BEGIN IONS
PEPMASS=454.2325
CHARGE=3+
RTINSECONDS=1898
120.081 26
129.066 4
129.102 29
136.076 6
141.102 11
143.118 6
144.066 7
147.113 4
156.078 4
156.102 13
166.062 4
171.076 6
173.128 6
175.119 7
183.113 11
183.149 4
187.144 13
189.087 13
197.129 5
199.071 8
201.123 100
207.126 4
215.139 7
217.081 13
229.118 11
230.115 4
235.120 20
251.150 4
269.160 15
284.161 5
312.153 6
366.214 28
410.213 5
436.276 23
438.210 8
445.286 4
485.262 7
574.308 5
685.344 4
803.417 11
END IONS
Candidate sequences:
- DIDTLTQAHPHL: high, 85%
- something unlisted: very low, 15%
Mods: none | Calculated monoisotopic mass: 1359.6783 Da | Precursor mass error: -1.9 ppm | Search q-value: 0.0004 | Measured neutral mass: 1359.676 Da | Cleavage: one end was not made by the enzyme | Stretches of unproven order: D1-I2, D3-L5, T6-Q7, A8-H9, H11-L12
Explained peaks:
201.12  a2
229.12  b2
251.15  y2-H2O
269.16  y2
366.21  y3
438.21  internal TQAH
485.26  y4-H2O
574.31  y5
685.34  y6-NH3
803.42  y7

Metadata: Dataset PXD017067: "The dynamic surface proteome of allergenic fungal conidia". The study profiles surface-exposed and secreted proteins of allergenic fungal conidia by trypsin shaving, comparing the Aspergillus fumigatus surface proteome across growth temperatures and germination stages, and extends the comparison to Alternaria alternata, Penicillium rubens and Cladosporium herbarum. Sample conditions: organism: Alternaria alternata; material: resting conidia. Proteins were subjected to digestion with trypsin. Instrument of acquisition: Q Exactive.